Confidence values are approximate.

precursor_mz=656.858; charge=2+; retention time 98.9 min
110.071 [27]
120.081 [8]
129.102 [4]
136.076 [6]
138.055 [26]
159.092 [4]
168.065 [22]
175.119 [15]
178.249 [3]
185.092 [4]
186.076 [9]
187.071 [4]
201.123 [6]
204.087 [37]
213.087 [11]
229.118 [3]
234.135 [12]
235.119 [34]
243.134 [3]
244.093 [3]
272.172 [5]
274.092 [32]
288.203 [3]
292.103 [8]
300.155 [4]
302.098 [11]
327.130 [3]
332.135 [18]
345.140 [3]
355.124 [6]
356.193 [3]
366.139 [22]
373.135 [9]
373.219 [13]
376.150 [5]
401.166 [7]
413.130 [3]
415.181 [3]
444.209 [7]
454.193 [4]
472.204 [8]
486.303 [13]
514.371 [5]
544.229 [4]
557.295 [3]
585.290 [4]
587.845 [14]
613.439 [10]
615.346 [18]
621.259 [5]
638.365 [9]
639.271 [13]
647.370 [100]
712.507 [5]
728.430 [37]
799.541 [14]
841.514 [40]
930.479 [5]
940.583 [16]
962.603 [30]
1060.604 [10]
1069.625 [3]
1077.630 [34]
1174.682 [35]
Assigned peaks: 175.119 = y1 +R | 373.219 = y3 +PT | 486.303 = y4 +I | 615.346 = y5 +E | 728.430 = y6 +I | 841.514 = y7 +I | 940.583 = y8 +V | 1069.625 = y9 +E | 187.071 = b2 +AN(deam) | 244.093 = b3 +G | 373.135 = b4 +E | 472.204 = b5 +V | 585.290 = b6 +I | 356.193 = y3-NH3 | 355.124 = b4-H2O | 454.193 = b5-H2O | 345.140 = a4 | 444.209 = a5 | 557.295 = a6 | 302.098 = int(N(deam)GE) | 401.166 = int(N(deam)GEV)
What it could be:
1. AN(deam)GEVIIEIPTR, probability 0.99
PTMs: deamidation on N2
Molecular formula: C57H97N15O20
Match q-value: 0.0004
Protein match: Neuroendocrine convertase 1 (PCSK1, P29120)
Precursor neutral mass: 1311.701 Da
Order not fixed by the main ion series: A1-N2, P10-T11

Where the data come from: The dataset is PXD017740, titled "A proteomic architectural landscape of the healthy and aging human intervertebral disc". Sample organism: Homo sapiens. Recorded for this sample: material: intervertebral disc; extract: 4M guanidine hydrochloride extract, tryptic peptides; fraction: high pH reversed-phase fraction 2. Digested with trypsin. Spectra were recorded on Orbitrap Fusion Lumos using HCD fragmentation.